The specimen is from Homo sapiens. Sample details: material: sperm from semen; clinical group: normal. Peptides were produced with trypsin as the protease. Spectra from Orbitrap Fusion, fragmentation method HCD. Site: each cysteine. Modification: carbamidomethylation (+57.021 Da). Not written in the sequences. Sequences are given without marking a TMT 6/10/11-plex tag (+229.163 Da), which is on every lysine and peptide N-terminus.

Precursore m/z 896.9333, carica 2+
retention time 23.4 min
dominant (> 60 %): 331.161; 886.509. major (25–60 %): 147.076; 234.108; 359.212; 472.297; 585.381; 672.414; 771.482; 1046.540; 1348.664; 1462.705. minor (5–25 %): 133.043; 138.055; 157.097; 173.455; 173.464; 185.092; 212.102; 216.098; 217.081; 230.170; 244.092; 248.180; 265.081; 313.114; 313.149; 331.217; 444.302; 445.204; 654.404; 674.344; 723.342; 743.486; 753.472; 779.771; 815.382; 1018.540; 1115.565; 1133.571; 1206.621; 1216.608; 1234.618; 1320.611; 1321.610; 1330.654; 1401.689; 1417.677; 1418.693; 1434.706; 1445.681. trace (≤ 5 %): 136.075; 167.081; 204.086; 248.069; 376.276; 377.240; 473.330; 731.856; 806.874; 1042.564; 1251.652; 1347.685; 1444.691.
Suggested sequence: EILSVDCSTNNPSQ
Estimated confidence: 0.99
Chemical formula: C70[13C]4H122N19[15N]O29S; Monoisotopic mass: 1791.8512 Da; Precursor error: +0.5 ppm; Intensity explained: 84%; Cleavages seen: 13 of 13; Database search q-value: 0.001; Protein match: Clusterin (CLU, P10909); Protein positions: 307-320; Protein's organism: Homo sapiens; Measured neutral mass: 1791.852 Da
Explained peaks: 147.076 [y1], 234.108 [y2], 331.161 [y3], 445.204 [y4], 359.212 [b1], 472.297 [b2], 585.381 [b3], 672.414 [b4], 771.482 [b5], 886.509 [b6], 1046.540 [b7], 1133.571 [b8], 1234.618 [b9], 1348.664 [b10], 1462.705 [b11], 216.098 [y2-H2O], 217.081 [y2-NH3], 313.149 [y3-H2O], 654.404 [b4-H2O], 753.472 [b5-H2O], 1115.565 [b8-H2O], 1216.608 [b9-H2O], 1330.654 [b10-H2O], 1444.691 [b11-H2O], 1445.681 [b11-NH3], 331.217 [a1], 444.302 [a2], 743.486 [a5], 1018.540 [a7], 1206.621 [a9], 1434.706 [a11], 157.097 [int PS-CO], 167.081 [int PS-H2O], 185.092 [int PS], 212.102 [int NP], 248.069 [int CS], 133.043 [imm C(cam)], 230.170 [whole tag]